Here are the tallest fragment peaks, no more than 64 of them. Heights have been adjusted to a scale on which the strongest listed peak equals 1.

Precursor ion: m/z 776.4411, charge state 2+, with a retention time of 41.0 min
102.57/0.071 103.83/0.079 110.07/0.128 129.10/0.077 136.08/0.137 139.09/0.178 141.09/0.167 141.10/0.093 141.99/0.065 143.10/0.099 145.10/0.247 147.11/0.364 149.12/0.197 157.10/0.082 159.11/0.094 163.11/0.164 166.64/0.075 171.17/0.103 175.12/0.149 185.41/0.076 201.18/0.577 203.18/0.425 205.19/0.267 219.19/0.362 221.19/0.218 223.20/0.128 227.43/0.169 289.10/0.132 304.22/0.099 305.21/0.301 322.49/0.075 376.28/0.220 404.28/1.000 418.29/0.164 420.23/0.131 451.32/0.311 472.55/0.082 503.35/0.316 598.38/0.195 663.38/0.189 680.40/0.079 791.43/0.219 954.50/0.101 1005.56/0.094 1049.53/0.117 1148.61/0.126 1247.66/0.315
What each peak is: 404.28 (b1+) | 503.35 (b2+) | 451.32 (y1+) | 376.28 (a1+) | 791.43 (b4+) | 598.38 (y2+) | 663.38 (b3+) | 136.08 (imm. Y) | 1148.61 (y6+) | 1049.53 (y5+) | 954.50 (b5+)
Peptide matches:
1. [iTRAQ8plex]-VVC[Carbamidomethyl]QYFK[iTRAQ8plex], probability 98%
Mods: an iTRAQ 8-plex tag on the N-terminus, carbamidomethylation on C3 and an iTRAQ 8-plex tag on K7
Molecular formula: C58[13C]14H114N16[15N]2O17S
Monoisotopic mass: 1550.8740 Da
Precursor mass error: -4.1 ppm
Matched intensity: 32%
Bonds covered: 6 of 6
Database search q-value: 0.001
Observed mass: 1550.868 Da
Order taken from the database: none

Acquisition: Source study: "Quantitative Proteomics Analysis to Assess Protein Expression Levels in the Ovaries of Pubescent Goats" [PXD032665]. In terms of species, the sample is from Capra hircus. Sample conditions: strain: Anhui white goat; material: ovary; itraq mix: prepubertal and pubertal ovaries. The digest was prepared with trypsin. Instrument | Q Exactive HF.